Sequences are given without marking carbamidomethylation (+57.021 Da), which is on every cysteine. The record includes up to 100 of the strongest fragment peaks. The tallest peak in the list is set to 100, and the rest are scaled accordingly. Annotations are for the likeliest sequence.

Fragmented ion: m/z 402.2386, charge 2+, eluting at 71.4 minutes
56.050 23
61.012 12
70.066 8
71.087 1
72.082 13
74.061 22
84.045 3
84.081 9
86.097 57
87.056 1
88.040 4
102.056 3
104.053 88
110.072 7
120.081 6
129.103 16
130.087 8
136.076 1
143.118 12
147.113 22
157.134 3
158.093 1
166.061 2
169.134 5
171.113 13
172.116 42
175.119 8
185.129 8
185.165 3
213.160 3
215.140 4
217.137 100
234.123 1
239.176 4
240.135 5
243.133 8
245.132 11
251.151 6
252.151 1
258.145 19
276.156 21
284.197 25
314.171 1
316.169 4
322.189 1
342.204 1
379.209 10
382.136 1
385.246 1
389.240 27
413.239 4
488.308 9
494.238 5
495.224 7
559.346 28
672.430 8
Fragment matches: [(147.113, "y1"), (276.156, "y2"), (389.240, "y3"), (488.308, "y4"), (559.346, "y5"), (672.430, "y6"), (245.132, "b2"), (316.169, "b3"), (129.103, "y1-H2O"), (130.087, "y1-NH3"), (258.145, "y2-H2O"), (217.137, "a2"), (143.118, "internal-AV-CO"), (157.134, "internal-LA-CO"), (171.113, "internal-AV"), (185.129, "internal-LA"), (185.165, "internal-VL-CO"), (213.160, "internal-VL"), (215.140, "internal-LE-CO"), (243.133, "internal-LE"), (284.197, "internal-LAV"), (342.204, "internal-VLE"), (413.239, "internal-AVLE"), (72.082, "immonium V"), (84.045, "immonium E-H2O"), (84.081, "immonium K-NH3"), (86.097, "immonium L/I"), (102.056, "immonium E"), (104.053, "immonium M")]
Proposed peptide: MLAVLEK (0.99)
Mods: none | Elemental formula: C36H66N8O10S | Calculated monoisotopic mass: 802.4623 Da | Mass error: +0.5 ppm | Share of listed intensity explained: 74% | Order taken from the database: none

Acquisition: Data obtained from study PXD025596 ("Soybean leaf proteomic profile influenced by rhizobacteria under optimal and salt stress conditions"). This sample is of Glycine max origin. Sample conditions: material: leaf; setting: growth chamber, vermiculite; time: 28 days after planting. Proteolytic enzyme: trypsin. Acquisition instrument: Q Exactive HF.